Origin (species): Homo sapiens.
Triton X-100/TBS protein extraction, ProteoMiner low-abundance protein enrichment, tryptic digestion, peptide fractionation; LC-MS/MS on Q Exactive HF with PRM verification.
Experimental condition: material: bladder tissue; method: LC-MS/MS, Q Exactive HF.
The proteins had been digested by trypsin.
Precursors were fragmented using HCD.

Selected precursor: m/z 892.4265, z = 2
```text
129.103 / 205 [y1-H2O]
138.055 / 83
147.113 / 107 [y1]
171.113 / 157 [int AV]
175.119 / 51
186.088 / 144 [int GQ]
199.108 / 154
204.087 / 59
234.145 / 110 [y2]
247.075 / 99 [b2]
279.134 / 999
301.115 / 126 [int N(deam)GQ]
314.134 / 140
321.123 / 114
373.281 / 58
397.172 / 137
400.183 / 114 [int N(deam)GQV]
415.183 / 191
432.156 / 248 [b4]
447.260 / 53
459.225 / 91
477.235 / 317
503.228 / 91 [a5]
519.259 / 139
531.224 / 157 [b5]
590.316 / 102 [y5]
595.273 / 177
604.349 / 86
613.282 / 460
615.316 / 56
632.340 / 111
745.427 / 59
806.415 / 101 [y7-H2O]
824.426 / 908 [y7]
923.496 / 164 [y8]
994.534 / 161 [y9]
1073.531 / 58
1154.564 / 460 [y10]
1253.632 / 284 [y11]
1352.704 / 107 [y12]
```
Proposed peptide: MN(deam)GQVVC(cam)AVPHNLESK
ID confidence: firm, 99%
Calculated monoisotopic mass: 1782.8393 Da | Precursor mass error: -0.5 ppm | Matched intensity: 52% | Backbone bonds with an ion: 10 of 15 | Protein: Cold shock domain-containing protein E1 (CSDE1, O75534) | Protein positions: 100-115